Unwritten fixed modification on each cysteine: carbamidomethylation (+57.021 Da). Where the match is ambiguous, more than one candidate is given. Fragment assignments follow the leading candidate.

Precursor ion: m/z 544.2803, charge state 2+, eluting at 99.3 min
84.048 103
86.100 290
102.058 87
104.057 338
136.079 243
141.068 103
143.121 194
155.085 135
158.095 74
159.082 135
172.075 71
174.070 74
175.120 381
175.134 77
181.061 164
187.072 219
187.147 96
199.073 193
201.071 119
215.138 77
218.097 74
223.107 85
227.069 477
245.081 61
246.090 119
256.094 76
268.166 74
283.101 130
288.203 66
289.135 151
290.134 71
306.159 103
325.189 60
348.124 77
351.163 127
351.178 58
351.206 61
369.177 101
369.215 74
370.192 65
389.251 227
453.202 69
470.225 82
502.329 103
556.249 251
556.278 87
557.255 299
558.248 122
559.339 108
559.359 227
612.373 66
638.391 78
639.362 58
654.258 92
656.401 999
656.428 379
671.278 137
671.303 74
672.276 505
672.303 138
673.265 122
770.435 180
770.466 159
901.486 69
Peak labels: 158.095 -> y1-NH3+, 175.120 -> y1+, 187.072 -> b2+, 268.166 -> int PGI, 288.203 -> y2+, 369.215 -> int PGIT, 389.251 -> y3+, 502.329 -> y4+, 559.359 -> y5+, 638.391 -> y6-H2O+, 656.401 -> y6+, 770.466 -> y7+, 901.486 -> y8+
Assignment: GEMNPGITLR - very high
Elemental formula: C45H78N14O15S; Precursor error: -2.9 ppm; Share of listed intensity explained: 28%; Bond coverage: 8 of 9; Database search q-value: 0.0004; Protein: Aconitate hydratase B (acnB, P56418); Position in protein: 529-538

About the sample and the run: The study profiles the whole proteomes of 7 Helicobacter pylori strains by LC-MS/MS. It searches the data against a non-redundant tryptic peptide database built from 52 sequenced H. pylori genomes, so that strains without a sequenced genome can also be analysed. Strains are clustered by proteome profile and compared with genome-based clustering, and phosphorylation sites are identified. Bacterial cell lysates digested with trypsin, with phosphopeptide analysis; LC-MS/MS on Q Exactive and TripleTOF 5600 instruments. Conditions of this sample: organism: Helicobacter pylori. The proteins had been digested by trypsin.